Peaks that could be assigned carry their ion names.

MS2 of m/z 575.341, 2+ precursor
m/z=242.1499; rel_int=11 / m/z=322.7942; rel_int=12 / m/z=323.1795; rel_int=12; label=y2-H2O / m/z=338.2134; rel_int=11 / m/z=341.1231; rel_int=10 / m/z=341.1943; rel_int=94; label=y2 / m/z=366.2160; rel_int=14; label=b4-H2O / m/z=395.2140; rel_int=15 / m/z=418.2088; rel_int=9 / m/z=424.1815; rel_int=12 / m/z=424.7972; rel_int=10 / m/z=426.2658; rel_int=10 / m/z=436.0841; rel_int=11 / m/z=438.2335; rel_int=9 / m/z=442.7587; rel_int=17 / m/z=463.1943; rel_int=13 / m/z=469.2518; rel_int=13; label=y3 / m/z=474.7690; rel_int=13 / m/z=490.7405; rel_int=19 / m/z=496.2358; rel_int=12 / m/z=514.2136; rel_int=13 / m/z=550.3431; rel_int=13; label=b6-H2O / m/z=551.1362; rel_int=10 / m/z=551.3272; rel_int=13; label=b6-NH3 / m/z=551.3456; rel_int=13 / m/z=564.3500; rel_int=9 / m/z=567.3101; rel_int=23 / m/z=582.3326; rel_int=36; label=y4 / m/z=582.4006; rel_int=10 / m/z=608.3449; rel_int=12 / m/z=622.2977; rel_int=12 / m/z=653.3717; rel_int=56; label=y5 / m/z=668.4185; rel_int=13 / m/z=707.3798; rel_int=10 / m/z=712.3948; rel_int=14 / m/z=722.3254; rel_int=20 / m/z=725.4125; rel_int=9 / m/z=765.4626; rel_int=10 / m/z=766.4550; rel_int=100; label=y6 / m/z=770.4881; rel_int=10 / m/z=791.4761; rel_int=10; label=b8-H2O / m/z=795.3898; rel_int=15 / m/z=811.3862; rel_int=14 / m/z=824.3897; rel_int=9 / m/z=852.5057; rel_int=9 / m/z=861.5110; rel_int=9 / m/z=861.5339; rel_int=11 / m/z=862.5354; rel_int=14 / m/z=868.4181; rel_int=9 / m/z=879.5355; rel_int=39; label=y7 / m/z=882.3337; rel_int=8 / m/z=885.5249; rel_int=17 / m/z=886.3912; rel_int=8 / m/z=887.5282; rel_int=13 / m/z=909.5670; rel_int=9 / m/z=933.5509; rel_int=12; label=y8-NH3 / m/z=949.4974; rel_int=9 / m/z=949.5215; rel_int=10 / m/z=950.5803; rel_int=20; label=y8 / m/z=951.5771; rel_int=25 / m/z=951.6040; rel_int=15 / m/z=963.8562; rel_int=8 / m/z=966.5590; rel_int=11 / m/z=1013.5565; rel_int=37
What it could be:
- QAALLALQH[Carbamidomethyl]K, probability 75%
- none of these, probability 25%
Measured neutral mass: 1148.667 Da

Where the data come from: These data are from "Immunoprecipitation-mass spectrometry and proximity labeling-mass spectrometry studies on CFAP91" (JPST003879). The sample material stems from Mus musculus. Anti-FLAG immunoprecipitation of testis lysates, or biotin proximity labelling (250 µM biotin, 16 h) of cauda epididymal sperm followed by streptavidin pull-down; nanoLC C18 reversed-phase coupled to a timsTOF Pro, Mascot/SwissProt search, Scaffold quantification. Experimental condition: method: nanoLC-MS/MS, timsTOF Pro. Proteolytic enzyme: trypsin.